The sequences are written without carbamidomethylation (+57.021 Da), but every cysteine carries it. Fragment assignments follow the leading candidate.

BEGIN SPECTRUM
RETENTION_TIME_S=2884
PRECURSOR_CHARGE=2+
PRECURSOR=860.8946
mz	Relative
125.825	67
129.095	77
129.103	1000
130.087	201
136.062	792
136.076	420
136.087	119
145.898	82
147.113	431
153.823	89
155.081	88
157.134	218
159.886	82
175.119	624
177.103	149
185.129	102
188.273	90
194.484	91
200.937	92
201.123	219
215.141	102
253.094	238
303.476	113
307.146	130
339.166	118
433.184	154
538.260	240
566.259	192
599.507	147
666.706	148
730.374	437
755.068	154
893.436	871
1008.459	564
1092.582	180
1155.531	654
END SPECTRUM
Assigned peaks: 175.119 y(1) +R | 730.374 y(6) | 893.436 y(7) +Y | 1008.459 y(8) +D | 1155.531 y(9) +F | 185.129 b(2) +AI | 566.259 b(5) +EDH | 157.134 a(2) | 538.260 a(5) | 253.094 DH internal | 136.076 immonium Y
Candidates:
#1 AIEDHFDYSPELER, probability 90%
Mods: none | Calculated mass: 1719.7740 Da | Precursor error: +0.4 ppm | Share of listed intensity explained: 48% | Observed mass: 1719.775 Da | Stretches of unproven order: A1-I2, E3-H5, S9-E13

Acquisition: Sample details: organism: Bacillus sp. Cleavage enzyme: trypsin.